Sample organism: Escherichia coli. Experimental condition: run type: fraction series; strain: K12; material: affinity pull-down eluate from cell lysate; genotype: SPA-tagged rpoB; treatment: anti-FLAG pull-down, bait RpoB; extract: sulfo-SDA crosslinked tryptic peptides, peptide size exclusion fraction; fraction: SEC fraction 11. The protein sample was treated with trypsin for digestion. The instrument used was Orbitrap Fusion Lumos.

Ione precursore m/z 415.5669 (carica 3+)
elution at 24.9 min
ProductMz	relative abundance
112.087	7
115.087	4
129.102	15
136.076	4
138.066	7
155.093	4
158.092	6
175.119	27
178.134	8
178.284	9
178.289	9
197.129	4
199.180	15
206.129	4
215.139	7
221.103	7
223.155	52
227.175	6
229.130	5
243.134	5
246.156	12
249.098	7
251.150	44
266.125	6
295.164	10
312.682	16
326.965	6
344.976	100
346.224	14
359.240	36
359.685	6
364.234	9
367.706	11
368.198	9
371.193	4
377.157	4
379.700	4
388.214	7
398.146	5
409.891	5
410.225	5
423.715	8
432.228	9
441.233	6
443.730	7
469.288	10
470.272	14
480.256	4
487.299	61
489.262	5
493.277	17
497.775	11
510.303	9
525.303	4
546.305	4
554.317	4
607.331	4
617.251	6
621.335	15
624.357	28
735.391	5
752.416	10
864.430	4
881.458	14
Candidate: HLLEQHQLAR
Confidence in the match: 0.99
Elemental formula: C54H89N19O15 | Precursor mass error: +0.3 ppm | Matched intensity: 66% | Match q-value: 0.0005
Peak labels:
ion	m/z
imm(R-NH3)	112.087
y(1)-NH3	158.092
y(1)	175.119
internal-LL-CO	199.180
internal-LE-CO	215.139
a(2)	223.155
internal-LL	227.175
y(2)-NH3	229.130
internal-LE	243.134
y(2)	246.156
b(2)	251.150
internal-QH	266.125
y(5)²⁺	312.682
b(3)-H2O	346.224
y(3)	359.240
b(3)	364.234
y(6)-NH3²⁺	368.198
internal-LEQ	371.193
b(6)²⁺	379.700
parent-NH3³⁺	409.891
parent-NH3³⁺ iso1	410.225
y(7)-H2O²⁺	432.228
y(7)²⁺	441.233
b(7)²⁺	443.730
y(4)-H2O	469.288
y(4)-NH3	470.272
y(4)	487.299
y(8)-NH3²⁺	489.262
b(4)	493.277
y(8)²⁺	497.775
y(9)²⁺	554.317
y(5)-NH3	607.331
b(5)	621.335
y(5)	624.357
y(6)-NH3	735.391
y(6)	752.416
y(7)-NH3	864.430
y(7)	881.458